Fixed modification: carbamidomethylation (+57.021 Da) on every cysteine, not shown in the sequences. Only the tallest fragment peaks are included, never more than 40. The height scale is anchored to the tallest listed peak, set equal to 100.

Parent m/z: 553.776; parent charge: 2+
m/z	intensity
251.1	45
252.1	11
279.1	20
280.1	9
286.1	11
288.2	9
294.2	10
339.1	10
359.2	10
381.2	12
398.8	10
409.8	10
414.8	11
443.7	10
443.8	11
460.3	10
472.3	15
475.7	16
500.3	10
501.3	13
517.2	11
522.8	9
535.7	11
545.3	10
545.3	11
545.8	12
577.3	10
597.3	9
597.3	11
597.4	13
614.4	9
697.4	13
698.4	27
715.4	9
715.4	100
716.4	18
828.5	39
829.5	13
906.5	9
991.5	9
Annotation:
- 715.4: y6
- 251.1: a2
- 828.5: y7
- 698.4: y6-17
- 279.1: b2
- 716.4: y6 isotope
- 597.4: y5-17
- 829.5: y7 isotope
- 697.4: y6-18
- 414.8: y7^2+
- 500.3: y4
- 614.4: y5
- 991.5: y8
Possible identities:
  DYLTNQQPK	99%
Theoretical neutral mass: 1105.5404 Da; Intensity explained: 53%; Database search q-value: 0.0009; From protein: Mediator of RNA polymerase II transcription subunit 9 (CSE2, P33308); Residues: 44-52

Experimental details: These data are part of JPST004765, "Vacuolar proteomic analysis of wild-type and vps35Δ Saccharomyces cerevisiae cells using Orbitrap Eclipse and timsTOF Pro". Origin (species): Saccharomyces cerevisiae. Experimental condition: strain: BY4741; material: isolated vacuoles; genotype: vps35 deletion; time: stationary phase. Proteins were proteolysed with trypsin. Fragment tolerance: 0.5 m/z.